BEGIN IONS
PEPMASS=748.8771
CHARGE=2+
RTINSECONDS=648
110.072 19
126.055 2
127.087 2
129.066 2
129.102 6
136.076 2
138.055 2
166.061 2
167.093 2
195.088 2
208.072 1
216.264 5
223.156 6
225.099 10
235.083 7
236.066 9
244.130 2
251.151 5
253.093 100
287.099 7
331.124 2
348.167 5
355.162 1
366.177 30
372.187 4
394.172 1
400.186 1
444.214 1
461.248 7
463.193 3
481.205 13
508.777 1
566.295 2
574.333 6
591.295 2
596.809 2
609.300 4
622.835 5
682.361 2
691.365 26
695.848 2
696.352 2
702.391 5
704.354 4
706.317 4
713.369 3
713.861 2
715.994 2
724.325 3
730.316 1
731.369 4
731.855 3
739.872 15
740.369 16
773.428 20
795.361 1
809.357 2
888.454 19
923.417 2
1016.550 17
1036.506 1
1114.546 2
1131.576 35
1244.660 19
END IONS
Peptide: DHIDKDAQIRSQA
ID confidence: firm
Other candidates: none
Elemental formula: C61H101N21O23
Error: +1.2 ppm
Bond coverage: 11 of 12
From protein: Uncharacterized protein (HERILL_LOCUS5467, A0A7R8ULW8)
Residues: 17-29
Organism: Hermetia illucens
Measured neutral mass: 1495.740 Da
Stretches of unproven order: S11-Q12
Peak labels: 461.248 y4 | 574.333 y5 | 702.391 y6 | 773.428 y7 | 888.454 y8 | 1016.550 y9 | 508.777 y9^2 | 1131.576 y10 | 566.295 y10^2 | 1244.660 y11 | 622.835 y11^2 | 691.365 y12^2 | 253.093 b2 | 366.177 b3 | 481.205 b4 | 609.300 b5 | 724.325 b6 | 795.361 b7 | 923.417 b8 | 1036.506 b9 | 596.809 b10^2 | 704.354 b12^2 | 1114.546 y10-17 | 682.361 y12-18^2 | 235.083 b2-18 | 348.167 b3-18 | 463.193 b4-18 | 591.295 b5-18 | 706.317 b6-18 | 225.099 a2 | 739.872 prec-18^2 | 740.369 prec-17^2 | 223.156 int(HI-28) | 244.130 int(DK) | 251.151 int(HI) | 110.072 Imm-H

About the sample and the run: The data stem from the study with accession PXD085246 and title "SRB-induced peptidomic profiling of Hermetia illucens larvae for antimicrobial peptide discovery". The sample material stems from Hermetia illucens. The sample: material: whole larvae; time: fifth-instar larvae, 24 h after challenge; treatment: untreated control; extract: 8 M urea lysate, ultrafiltration filtrate (peptides). The samples were not digested with a protease. Measured on Q Exactive HF-X (HCD).